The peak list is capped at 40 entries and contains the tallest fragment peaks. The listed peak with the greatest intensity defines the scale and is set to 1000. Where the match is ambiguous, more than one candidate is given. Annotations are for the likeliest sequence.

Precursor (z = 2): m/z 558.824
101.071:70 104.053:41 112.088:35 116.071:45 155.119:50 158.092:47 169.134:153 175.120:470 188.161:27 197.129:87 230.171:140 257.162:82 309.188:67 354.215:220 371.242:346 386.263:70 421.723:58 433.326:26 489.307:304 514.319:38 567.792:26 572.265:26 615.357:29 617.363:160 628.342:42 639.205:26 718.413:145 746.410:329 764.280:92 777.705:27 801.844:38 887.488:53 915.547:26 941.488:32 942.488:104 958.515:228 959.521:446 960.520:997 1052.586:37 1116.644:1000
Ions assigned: 175.12: y(1) | 371.24: y(3) | 628.34: y(5) | 489.31: b(2) | 617.36: b(3) | 746.41: b(4) | 158.09: y(1)-NH3 | 257.16: y(2)-NH3 | 354.22: y(3)-NH3 | 718.41: a(4) | 1116.64: p | 101.07: Q immonium | 104.05: M immonium | 112.09: R-NH3 immonium | 230.17: whole tag
Best match: MK[TMT6plex]QEPVR
Confidence: 0.90
Calculated mass: 1115.6324 Da; Backbone bonds with an ion: 4 of 6; Residues whose order the peaks leave open: M1-K2, P5-V6

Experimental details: Sample: Mus musculus. Experimental condition: material: brain myelin; mixed conditions: wild type and FA2H knockout at 6, 13 and 17 months. Peptides were generated by digestion with trypsin. Measured on LTQ Orbitrap Velos. The peak lists were processed by MaxQuant, which moves fragments of known charge to their 1+ m/z.